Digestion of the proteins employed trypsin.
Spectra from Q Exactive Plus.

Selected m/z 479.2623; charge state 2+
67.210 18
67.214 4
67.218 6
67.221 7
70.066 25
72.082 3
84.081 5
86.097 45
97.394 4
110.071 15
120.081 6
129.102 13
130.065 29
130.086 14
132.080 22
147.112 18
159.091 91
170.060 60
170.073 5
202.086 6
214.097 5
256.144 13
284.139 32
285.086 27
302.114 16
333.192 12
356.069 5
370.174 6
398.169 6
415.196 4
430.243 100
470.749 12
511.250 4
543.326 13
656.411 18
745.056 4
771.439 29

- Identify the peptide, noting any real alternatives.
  {"WN(deam)LLPWK": "99%"}

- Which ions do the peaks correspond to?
  70.066 (Imm-P); 84.081 (Imm-K-NH3); 86.097 (Imm-L/I); 129.102 (y1-H2O); 130.086 (y1-NH3); 147.112 (y1); 159.091 (Imm-W); 256.144 (internal PW-CO); 284.139 (internal PW); 285.086 (b2-NH3); 302.114 (b2); 333.192 (y2); 398.169 (b3-NH3); 415.196 (b3); 430.243 (y3); 470.749 (precursor-NH3++); 511.250 (b4-NH3); 543.326 (y4); 656.411 (y5); 771.439 (y6)